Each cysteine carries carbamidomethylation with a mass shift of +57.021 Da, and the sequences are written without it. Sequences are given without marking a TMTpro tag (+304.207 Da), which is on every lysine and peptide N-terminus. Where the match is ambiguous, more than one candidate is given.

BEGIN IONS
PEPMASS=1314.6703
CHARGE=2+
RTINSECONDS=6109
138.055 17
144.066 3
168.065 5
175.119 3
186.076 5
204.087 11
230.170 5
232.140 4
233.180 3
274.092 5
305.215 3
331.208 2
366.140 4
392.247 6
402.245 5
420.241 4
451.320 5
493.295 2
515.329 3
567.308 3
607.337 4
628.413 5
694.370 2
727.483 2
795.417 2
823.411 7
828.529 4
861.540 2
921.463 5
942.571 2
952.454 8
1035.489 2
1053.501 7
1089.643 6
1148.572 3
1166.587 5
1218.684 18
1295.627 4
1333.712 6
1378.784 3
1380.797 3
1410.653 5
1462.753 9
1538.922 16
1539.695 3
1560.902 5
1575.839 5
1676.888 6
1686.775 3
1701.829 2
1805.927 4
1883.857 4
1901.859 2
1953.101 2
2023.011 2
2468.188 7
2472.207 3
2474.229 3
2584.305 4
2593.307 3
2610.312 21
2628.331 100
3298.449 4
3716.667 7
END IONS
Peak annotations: y1 (175.119), y2 (232.140), y3 (331.208), y4 (402.245), y5 (515.329), y6 (628.413), y7 (727.483), y8 (828.529), y9 (942.571), y10 (1089.643), y11 (1218.684), y12 (1333.712), y13 (1462.753), y14 (1575.839), y15 (1676.888), y16 (1805.927), b1 (392.247), b2 (493.295), b3 (607.337), b4 (694.370), b5 (823.411), b6 (952.454), b7 (1053.501), b8 (1166.587), b9 (1295.627), b10 (1410.653), b11 (1539.695), b12 (1686.775), b14 (1901.859), b7-H2O (1035.489), b8-H2O (1148.572), b14-H2O (1883.857), a5 (795.417), precursor (2628.331), tag ion (305.215)
Suggested sequence: STNSEETIEDEFNTVLLAVGR
Confidence in the match: confident, 99%
PTMs: only the fixed ones; Formula: C106[13C]7H183N27[15N]2O42; Monoisotopic mass: 2627.3251 Da; Explained intensity: 62%; Backbone bonds with an ion: 20 of 20; Protein's organism: Rattus norvegicus; Observed mass: 2627.326 Da; Order taken from the database: none

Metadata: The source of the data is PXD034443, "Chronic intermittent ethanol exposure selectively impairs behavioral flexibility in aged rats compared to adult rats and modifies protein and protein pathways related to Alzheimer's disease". The sample analysed here came from Rattus norvegicus. Sample details: material: hippocampus; time: young adult (8 weeks old at start); tmt mix: ethanol gavage and water gavage rats; fraction: 15. Proteolysis was carried out with trypsin. Which instrument? Q Exactive HF.